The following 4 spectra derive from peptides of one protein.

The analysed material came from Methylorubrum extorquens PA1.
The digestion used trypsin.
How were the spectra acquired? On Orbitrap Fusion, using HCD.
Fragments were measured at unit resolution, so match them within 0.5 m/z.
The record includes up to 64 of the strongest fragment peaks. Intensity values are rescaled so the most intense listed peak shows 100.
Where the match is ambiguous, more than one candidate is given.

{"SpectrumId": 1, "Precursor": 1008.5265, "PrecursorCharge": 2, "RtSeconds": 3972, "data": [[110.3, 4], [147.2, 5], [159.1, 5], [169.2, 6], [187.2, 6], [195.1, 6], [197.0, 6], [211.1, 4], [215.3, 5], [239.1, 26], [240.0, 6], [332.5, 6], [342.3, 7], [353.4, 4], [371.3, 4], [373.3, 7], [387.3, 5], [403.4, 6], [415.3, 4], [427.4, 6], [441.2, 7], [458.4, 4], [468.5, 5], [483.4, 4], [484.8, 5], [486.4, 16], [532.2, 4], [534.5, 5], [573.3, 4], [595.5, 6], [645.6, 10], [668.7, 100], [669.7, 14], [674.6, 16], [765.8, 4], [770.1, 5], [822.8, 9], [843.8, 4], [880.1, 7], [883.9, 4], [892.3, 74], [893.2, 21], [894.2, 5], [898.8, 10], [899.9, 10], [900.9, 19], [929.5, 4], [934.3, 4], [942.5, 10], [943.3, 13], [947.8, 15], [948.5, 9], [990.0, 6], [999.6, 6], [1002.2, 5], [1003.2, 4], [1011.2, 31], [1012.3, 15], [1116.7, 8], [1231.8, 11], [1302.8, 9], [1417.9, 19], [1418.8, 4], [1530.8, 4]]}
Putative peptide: ASVDLIDADSGEVVLEAGKK, 0.99
Fragment ions: y14 (1417.9); b5 (486.4); y12 (1231.8); y6 (645.6); y13 (1302.8); y16(2+) (822.8); y11 (1116.7); y17(2+) (880.1); b4 (373.3); y4 (403.4); y3 (332.5); precursor-H2O(2+) (999.6); b2 (159.1); y1 (147.2); b5-H2O (468.5); y14 13C (1418.8); a5 (458.4); y15 (1530.8); y8 (843.8)

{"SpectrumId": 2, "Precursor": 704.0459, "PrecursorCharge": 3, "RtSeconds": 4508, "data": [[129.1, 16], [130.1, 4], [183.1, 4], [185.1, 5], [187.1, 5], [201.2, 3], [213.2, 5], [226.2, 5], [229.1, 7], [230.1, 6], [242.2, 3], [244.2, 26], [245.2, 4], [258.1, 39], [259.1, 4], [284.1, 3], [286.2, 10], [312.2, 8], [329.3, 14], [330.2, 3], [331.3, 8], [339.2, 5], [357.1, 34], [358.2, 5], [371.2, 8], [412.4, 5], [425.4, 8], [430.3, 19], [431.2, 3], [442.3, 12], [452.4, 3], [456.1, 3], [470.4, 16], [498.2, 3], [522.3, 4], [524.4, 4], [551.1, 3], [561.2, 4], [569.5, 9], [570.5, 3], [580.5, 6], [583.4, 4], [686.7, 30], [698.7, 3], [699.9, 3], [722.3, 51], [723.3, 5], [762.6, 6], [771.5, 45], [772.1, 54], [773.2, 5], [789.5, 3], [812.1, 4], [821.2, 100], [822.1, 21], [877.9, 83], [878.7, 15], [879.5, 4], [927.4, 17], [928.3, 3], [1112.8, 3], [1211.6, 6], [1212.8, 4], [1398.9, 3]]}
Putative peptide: AGEVIVVAPDRVDLMDVSPK, 0.99
Fragment ions: y15(2+) (821.2); y16(2+) (877.9); y13(2+) (722.3); y14(2+) (771.5); b3 (258.1); b4 (357.1); y12(2+) (686.7); y2 (244.2); y4 (430.3); y17(2+) (927.4); b5 (470.4); b2 (129.1); a4 (329.3); a5 (442.3); b6 (569.5); y3 (331.3); y10(2+) (580.5); b4 13C (358.2); y2-H2O (226.2); y15-H2O(2+) (812.1); b6 13C (570.5); y7 (789.5); y4 13C (431.2)

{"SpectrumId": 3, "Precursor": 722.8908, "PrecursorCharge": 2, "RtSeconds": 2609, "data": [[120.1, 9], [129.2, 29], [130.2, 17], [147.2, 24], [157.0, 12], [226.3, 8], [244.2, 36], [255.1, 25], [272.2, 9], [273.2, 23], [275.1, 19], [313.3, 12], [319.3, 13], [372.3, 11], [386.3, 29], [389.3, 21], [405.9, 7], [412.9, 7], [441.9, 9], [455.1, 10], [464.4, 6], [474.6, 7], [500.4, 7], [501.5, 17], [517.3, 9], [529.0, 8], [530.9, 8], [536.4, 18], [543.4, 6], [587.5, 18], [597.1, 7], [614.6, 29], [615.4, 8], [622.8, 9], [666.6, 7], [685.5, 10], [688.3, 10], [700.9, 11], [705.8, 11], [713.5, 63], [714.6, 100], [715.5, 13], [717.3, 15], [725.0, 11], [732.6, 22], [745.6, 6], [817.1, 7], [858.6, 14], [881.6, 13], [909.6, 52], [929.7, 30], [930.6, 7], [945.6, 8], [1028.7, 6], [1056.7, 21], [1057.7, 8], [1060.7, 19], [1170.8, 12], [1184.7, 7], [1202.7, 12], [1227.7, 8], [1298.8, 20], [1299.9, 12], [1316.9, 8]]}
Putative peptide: RGVPMATPVFNGAK, 0.99
Fragment ions: b7 (713.5); b9 (909.6); b12(2+) (614.6); y1-H2O or a1 (129.2); y1 (147.2); y7 (732.6); b10 (1056.7); y4 (389.3); b13 (1298.8); y5 (536.4); a9 (881.6); b3 (313.3); b11 (1170.8); b13 13C (1299.9); y4-NH3 (372.3); a7 (685.5); Imm-F (120.1); b12 (1227.7); b10(2+) (529.0); b10 13C (1057.7); b8(2+) (405.9); a10 (1028.7)

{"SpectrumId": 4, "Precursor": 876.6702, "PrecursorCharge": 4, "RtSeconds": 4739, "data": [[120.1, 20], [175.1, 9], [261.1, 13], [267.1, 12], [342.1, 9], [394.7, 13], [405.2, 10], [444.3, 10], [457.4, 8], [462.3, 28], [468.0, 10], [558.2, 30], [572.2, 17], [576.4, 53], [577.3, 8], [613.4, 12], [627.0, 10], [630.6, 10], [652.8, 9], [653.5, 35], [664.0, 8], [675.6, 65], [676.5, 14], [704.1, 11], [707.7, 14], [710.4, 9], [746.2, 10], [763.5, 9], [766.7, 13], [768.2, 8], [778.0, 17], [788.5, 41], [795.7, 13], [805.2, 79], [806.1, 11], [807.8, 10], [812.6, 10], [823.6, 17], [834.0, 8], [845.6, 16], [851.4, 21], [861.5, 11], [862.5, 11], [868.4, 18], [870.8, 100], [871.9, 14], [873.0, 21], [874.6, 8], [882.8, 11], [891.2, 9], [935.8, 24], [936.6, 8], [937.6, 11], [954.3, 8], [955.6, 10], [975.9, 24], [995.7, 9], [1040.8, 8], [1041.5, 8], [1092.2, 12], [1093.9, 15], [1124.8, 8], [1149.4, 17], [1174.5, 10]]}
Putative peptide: SVKDIKEQDVYMGDMPLMTDNGTFIVNGTER, 0.99
Fragment ions: b15(2+) (870.8); b14(2+) (805.2); y6 (675.6); y5 (576.4); y7 (788.5); b11(2+) or b6-H2O (653.5); y4 (462.3); b17(2+) (975.9); y8 (935.8); Imm-F (120.1); b10(2+) (572.2); y14(2+) (778.0); b20(2+) (1149.4); y10 (1093.9); y6 13C (676.5); b20(3+) (766.7); b16(3+) (613.4); y4-H2O (444.3); y3 (405.2); y1 (175.1); y8 13C (936.6); y5 13C (577.3); b10-H2O (1124.8); b18(2+) (1041.5)

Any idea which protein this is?
DNA-directed RNA polymerase subunit beta (rpoB, A9W8N8).

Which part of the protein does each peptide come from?
SVKDIKEQDVYMGDMPLMTDNGTFIVNGTER (119-149), ASVDLIDADSGEVVLEAGKK (257-276), AGEVIVVAPDRVDLMDVSPK (647-666), RGVPMATPVFNGAK (1194-1207).

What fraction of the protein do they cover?
Of the 1376 residues in the protein, the peptides cover 85, or 6%.